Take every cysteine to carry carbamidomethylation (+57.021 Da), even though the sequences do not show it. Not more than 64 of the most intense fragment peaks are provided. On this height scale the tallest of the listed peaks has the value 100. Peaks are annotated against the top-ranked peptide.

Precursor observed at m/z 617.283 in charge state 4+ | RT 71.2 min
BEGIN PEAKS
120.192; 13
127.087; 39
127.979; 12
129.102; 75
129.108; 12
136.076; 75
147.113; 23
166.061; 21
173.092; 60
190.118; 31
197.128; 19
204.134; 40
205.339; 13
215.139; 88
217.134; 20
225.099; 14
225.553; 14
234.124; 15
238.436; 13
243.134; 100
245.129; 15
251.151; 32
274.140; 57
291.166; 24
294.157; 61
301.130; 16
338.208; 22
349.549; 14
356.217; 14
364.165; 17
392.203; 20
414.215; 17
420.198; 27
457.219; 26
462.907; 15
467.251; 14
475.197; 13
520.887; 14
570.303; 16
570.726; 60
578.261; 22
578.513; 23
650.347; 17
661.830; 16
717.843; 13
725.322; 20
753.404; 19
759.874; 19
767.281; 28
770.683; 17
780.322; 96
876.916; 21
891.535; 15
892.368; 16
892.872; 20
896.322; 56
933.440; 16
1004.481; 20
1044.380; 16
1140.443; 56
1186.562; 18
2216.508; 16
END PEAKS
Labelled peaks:
- y1, 147.11
- y2, 204.13
- y3, 364.17
- y6, 767.28
- y7, 896.32
- y9, 1140.44
- y9^2, 570.73
- y13^2, 780.32
- y15^2, 892.37
- y19^3, 770.68
- y19^4, 578.26
- b2, 294.16
- b3, 457.22
- b4, 570.30
- y4-18, 475.20
- a1, 129.10
- internal HYL, 414.22
- internal HPGQ, 420.20
- imm. Y, 136.08
- y19^4 13C, 578.51
- y15^2 13C, 892.87
Proposed peptide: [Carbamyl]-LHYLISHPGQHPFECNECGK
ID confidence: 55%
Alternatives: nothing close
Neutral mass: 2465.103 Da

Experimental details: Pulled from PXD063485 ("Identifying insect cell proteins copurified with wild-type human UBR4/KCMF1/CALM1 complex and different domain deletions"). The analysed material came from Trichoplusia ni. Sample details: strain: High Five cells; material: purified recombinant human UBR4/KCMF1/CALM1 complex with copurified insect proteins; extract: HisTrap affinity and size-exclusion purification. Protease for the digest: trypsin. The fragmentation method was HCD, and the measurements were made on Orbitrap Exploris 480.